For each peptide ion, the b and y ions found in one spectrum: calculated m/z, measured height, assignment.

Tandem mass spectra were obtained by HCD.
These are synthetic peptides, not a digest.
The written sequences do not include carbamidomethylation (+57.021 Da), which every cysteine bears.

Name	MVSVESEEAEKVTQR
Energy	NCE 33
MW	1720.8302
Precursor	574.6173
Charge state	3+
Product m/z|Abund|Ion
175.119|10|y1
231.116|23|b2
303.178|3|y2
316.198|1|y5 2+
318.148|5|b3
404.225|14|y3
416.238|2|y7 2+
480.759|4|y8 2+
503.294|12|y4
545.280|6|y9 2+
588.796|27|y10 2+
631.389|14|y5
653.318|39|y11 2+
702.852|16|y12 2+
746.368|100|y13 2+
760.431|12|y6
795.902|14|y14 2+
831.468|16|y7
960.511|12|y8
1089.553|7|y9
1176.585|12|y10
1305.628|8|y11

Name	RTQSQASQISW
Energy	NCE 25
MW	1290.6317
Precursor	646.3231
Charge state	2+
Product m/z|Abund|Ion
205.097|36|y1
258.156|2|b2
292.129|91|y2
301.156|1|b5 2+
336.675|4|b6 2+
380.191|3|b7 2+
386.215|3|b3
405.213|9|y3
444.220|11|b8 2+
473.247|3|b4
500.762|22|b9 2+
533.272|3|y4
544.278|32|b10 2+
601.305|13|b5
620.304|3|y5
672.342|16|b6
691.341|2|y6
759.374|10|b7
819.400|1|y7
887.433|56|b8
906.432|1|y8
1000.517|100|b9
1034.490|1|y9
1087.549|42|b10

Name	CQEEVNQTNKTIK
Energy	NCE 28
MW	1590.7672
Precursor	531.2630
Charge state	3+
Product m/z|Abund|Ion
147.113|20|y1
260.197|5|y2
289.096|26|b2
352.719|4|y6 2+
361.245|5|y3
416.748|4|y7 2+
418.139|10|b3
473.769|23|y8 2+
489.340|3|y4
523.304|26|y9 2+
547.182|21|b4
587.825|33|y10 2+
603.382|11|y5
646.250|11|b5
652.346|100|y11 2+
666.796|8|b11 2+
704.430|20|y6
716.376|15|y12 2+
723.338|3|b12 2+
760.293|5|b6
832.489|7|y7
946.532|6|y8
1045.600|3|y9

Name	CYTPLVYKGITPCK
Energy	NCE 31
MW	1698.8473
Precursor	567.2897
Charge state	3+
Product m/z|Abund|Ion
147.113|14|y1
307.143|9|y2
324.101|30|b2
402.226|13|y7 2+
404.196|50|y3
425.149|33|b3
483.758|9|y8 2+
505.244|20|y4
533.292|11|y9 2+
589.834|12|y10 2+
618.328|3|y5
635.286|7|b5
638.360|100|y11 2+
675.349|62|y6
688.884|93|y12 2+
734.354|8|b6
770.416|12|y13 2+
803.444|23|y7
897.417|2|b7
966.508|30|y8
1065.576|16|y9
1178.660|5|y10
1275.713|2|y11